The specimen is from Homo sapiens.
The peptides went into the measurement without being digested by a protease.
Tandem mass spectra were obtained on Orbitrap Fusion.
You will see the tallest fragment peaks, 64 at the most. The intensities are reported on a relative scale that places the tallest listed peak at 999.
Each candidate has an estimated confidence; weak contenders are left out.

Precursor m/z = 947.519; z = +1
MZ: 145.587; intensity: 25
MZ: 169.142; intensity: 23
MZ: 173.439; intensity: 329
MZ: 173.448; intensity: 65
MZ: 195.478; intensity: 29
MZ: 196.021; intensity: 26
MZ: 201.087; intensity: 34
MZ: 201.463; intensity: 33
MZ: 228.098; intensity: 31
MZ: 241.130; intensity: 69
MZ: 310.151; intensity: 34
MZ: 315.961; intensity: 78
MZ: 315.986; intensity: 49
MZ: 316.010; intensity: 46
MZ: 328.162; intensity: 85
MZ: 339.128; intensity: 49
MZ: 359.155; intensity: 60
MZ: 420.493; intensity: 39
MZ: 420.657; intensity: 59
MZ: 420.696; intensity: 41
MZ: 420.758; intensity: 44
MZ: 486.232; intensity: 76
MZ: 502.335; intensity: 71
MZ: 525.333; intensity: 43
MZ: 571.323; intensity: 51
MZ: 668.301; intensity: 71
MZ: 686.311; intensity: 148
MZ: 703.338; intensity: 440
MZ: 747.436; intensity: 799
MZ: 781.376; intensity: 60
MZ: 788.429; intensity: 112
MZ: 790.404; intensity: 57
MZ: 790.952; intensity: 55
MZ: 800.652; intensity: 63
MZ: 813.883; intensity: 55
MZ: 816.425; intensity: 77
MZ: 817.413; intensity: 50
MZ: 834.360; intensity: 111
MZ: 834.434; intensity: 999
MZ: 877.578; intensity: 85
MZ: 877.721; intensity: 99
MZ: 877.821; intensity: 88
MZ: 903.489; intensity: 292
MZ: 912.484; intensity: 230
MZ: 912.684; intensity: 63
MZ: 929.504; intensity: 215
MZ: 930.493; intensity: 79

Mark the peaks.
b2 201.087
b4 359.155
y4 502.335
b7-NH3 686.311
b7 703.338
y7 747.436
a8 788.429
b8 816.425
precursor-H2O 929.504
precursor-NH3 930.493

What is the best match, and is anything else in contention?
#1 AEGTSTRLI (secure, 99%)

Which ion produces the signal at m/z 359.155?
m/z 359.155 is due to b4, that is, the first 4 residues (AEGT), charge 1+.

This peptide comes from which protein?
WD repeat-containing protein 90 (WDR90, Q96KV7), residues 1423 to 1431.

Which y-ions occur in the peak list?
y4 and y7.

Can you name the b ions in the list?
b2, b4, b7 and b8.